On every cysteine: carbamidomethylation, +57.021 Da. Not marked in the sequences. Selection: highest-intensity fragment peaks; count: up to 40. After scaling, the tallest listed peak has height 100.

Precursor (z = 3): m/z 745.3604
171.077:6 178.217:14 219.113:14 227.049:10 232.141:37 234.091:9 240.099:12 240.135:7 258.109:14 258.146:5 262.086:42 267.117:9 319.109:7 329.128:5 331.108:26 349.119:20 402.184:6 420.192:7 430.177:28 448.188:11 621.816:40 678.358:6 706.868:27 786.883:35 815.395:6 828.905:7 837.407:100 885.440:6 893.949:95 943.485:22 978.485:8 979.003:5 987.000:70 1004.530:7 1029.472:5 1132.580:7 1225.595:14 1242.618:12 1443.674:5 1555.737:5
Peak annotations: 232.141: y2, 1242.618: y12, 621.816: y12++, 678.358: y13++, 706.868: y14++, 786.883: y15++, 837.407: y16++, 893.949: y17++, 943.485: y18++, 987.000: y19++, 262.086: b2, 349.119: b3, 448.188: b4, 1029.472: y10-NH3, 1225.595: y12-NH3, 1555.737: y15-NH3, 885.440: y17-NH3++, 978.485: y19-NH3++, 331.108: b3-H2O, 430.177: b4-H2O, 1443.674: b14-NH3, 234.091: a2, 420.192: a4, 171.077: int. P(ox)G, 319.109: int. TCG
Possible identities:
1. TCSVITCGIPVTNGTP(ox)GRDGR	35%
2. none of these	65%
Measured neutral mass: 2233.059 Da

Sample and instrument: In terms of species, the sample is from Macaca mulatta. Sample details: material: depleted plasma; health: cortical injury of primary motor cortex; time: 14 days after injury (before second infusion). Cleavage enzyme: trypsin. Which instrument and fragmentation? Orbitrap Fusion Lumos and HCD.